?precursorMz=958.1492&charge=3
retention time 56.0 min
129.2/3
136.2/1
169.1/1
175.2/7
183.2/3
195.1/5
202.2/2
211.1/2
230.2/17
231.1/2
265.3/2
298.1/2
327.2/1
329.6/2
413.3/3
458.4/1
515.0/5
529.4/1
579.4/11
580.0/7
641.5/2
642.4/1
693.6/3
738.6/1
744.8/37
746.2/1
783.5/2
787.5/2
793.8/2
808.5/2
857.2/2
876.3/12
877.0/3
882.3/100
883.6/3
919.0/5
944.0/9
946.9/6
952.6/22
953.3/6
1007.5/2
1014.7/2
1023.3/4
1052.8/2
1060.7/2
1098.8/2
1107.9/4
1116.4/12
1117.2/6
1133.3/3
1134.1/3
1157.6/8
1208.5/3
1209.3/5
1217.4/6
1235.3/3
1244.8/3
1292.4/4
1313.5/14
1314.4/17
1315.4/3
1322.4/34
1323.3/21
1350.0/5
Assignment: TQPLSDGEVTSRSELDELQEEVVRR
Match probability: 99%
Elemental formula: C118H198N36O47 | Mass error: +1.7 ppm | Backbone bonds with an ion: 9 of 24 | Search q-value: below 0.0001 | Observed mass: 2871.426 Da | Order not fixed by the main ion series: T1-Q2, P3-L4, S5-D6, G7-E8, V9-E14, L15-D16, E17-Q19, E21-R24
Fragment matches: 882.3 is y23+++, 744.8 is b14++ or y19+++, 1322.4 is y23++, 952.6 is precursor-H2O+++, 230.2 is b2, 1313.5 is y23-H2O++ or y23-NH3++, 1116.4 is y19++, 579.4 is y9++, 1157.6 is y9, 175.2 is y1, 1217.4 is y21++, 1350.0 is b24++, 1023.3 is y17++, 413.3 is y3-NH3, 693.6 is y11++, 329.6 is y5++, 787.5 is y6

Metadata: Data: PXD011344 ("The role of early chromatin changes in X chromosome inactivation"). In terms of species, the sample is from Mus musculus. The sample: strain: TX1072 female embryonic stem cell line or derived clone; material: embryonic stem cell nuclear extract; extract: anti-FLAG immunoprecipitation, on-bead digest. Proteolytic enzyme: trypsin. Fragmentation: HCD; instrument: Orbitrap Fusion. MS2 resolution: low (0.5 m/z tolerance).